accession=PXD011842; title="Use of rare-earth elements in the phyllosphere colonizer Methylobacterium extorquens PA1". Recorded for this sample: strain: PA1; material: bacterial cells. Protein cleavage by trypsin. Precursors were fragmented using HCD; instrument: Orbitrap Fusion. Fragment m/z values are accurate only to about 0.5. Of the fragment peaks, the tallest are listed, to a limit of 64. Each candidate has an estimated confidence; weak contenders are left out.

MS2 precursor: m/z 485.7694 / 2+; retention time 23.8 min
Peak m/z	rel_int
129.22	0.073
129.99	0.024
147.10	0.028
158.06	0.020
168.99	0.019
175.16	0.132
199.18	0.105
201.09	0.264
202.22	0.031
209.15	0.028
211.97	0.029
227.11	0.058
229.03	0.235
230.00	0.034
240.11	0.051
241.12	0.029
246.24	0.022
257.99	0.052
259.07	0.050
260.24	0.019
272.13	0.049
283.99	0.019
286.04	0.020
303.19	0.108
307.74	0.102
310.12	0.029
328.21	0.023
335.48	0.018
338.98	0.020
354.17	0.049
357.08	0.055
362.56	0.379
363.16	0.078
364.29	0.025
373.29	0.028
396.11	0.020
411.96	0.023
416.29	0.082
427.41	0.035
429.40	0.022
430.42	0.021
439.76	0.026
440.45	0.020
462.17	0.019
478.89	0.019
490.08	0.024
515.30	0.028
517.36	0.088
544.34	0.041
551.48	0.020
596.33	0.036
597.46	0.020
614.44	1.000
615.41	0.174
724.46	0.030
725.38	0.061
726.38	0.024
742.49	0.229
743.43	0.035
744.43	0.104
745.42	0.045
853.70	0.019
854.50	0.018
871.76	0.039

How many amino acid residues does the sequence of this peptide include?
It has 8 residues.

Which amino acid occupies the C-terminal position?
Arginine, R.

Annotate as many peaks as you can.
175.16 -> y1; 303.19 -> y2; 416.29 -> y3; 517.36 -> y4; 614.44 -> y5; 307.74 -> y5 2+; 742.49 -> y6; 229.03 -> b2; 596.33 -> y5-H2O; 724.46 -> y6-H2O; 725.38 -> y6-NH3; 201.09 -> a2; 615.41 -> y5 isotope; 726.38 -> y6-NH3 isotope; 743.43 -> y6 isotope

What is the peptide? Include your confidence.
VEQPTLQR, almost certain